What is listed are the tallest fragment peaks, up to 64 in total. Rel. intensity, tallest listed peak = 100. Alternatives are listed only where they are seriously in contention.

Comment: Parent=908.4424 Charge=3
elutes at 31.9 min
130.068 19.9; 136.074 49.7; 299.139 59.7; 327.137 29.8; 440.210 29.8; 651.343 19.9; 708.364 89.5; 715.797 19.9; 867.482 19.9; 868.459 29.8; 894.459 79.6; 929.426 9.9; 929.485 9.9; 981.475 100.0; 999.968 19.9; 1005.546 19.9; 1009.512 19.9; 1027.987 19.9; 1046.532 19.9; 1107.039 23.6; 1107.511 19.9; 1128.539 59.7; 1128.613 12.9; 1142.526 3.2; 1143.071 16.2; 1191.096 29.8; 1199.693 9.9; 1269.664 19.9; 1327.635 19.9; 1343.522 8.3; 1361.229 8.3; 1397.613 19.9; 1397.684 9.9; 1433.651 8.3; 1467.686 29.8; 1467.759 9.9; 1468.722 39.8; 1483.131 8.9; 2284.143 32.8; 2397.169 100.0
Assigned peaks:
651.343 → y5
708.364 → y6 +G
894.459 → y7 +W
981.475 → y8 +S
1128.539 → y9 +F
1327.635 → y11 +AQ
1107.039 → y19++
2284.143 → y20 +A
2397.169 → y21 +L
327.137 → b2 +YY
440.210 → b3 +L
867.482 → b7
1467.686 → b13
999.968 → b17-NH3++
1027.987 → b18-H2O++
299.139 → a2
136.074 → immonium Y
Matches: {"YYLASIRPETSDAQFSWGEFVTR": 0.99}
Molecular formula: C125H179N31O38
Explained intensity: 68%
Cleavages seen: 11 of 22
Precursor neutral mass: 2722.305 Da
Order not fixed by the main ion series: S5-R7, P8-D12, E19-R23

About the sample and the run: Enzymatic digestion was performed using trypsin. Instrument | TripleTOF 6600+.